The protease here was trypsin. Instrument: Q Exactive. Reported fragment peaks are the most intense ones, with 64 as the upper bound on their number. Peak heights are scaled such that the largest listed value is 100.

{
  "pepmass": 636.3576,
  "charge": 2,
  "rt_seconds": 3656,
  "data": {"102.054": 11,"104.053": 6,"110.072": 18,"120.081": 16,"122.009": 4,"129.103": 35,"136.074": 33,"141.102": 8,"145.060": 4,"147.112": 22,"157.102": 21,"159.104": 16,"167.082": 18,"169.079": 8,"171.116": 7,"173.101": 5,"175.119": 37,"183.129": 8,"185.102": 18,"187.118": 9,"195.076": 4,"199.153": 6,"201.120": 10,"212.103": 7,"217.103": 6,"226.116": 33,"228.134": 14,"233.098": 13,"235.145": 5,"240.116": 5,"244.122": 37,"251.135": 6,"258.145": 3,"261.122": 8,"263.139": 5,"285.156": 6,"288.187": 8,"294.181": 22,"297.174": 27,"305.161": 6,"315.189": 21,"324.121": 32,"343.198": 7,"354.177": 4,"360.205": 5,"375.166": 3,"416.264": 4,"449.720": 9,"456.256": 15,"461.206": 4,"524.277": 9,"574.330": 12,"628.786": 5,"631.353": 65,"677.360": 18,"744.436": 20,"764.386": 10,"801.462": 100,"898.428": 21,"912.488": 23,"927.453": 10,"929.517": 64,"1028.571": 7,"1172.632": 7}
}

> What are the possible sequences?
VGSVQGLGGTGALR
Match confidence: high

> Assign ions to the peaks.
801.462  y9
631.353  y7
929.517  y10
175.119  y1
129.103  a2
226.116  b3-H2O
912.488  y10-NH3
744.436  y8
456.256  y10-H2O^2+
228.134  VQ internal
574.330  y6
1172.632  y13
343.198  b4
285.156  VQG internal
145.060  GS internal
416.264  y4

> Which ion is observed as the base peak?
m/z 801.462 is labelled y9, which refers to the last 9 residues (GLGGTGALR), charge 1+.